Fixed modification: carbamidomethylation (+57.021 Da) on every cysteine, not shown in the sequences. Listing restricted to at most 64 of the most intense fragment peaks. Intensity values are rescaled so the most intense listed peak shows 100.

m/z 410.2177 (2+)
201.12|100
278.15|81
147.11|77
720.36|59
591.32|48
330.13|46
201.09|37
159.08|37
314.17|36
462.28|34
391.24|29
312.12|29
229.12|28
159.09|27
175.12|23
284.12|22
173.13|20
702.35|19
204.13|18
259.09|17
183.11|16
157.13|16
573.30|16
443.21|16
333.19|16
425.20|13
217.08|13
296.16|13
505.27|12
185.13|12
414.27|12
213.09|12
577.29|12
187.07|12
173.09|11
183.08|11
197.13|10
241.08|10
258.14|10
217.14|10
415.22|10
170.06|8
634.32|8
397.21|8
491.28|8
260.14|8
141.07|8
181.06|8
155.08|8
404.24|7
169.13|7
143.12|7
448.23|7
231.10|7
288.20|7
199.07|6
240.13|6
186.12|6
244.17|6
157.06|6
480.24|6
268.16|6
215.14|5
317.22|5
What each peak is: 147.11 y1+ | 157.13 internal AL-CO | 173.09 internal EA-CO | 183.08 internal EA-H2O | 185.13 internal AL | 201.09 internal EA | 201.12 a2+ | 229.12 b2+ | 231.10 internal EE-CO | 241.08 internal EE-H2O | 259.09 internal EE | 260.14 y2-H2O+ | 278.15 y2+ | 296.16 y5++ | 312.12 internal EEA-H2O | 314.17 internal EAL | 330.13 internal EEA | 391.24 y3+ | 443.21 internal EEAL | 462.28 y4+ | 573.30 y5-H2O+ | 591.32 y5+ | 702.35 y6-H2O+ | 720.36 y6+
Interpretation: VEEALMK - 99%
PTMs: none | Formula: C35H62N8O12S | Theoretical neutral mass: 818.4208 Da | Mass error: +0.1 ppm | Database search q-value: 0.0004 | Protein: Aromatase (CYP19A1, O46512) | Taxon: Equus caballus | Neutral mass: 818.421 Da | Order not shown by the fragments: none

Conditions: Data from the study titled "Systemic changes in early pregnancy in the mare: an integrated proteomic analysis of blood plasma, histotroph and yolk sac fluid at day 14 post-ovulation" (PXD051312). The material is from Equus caballus. Protease for the digest: trypsin. Fragmentation: HCD.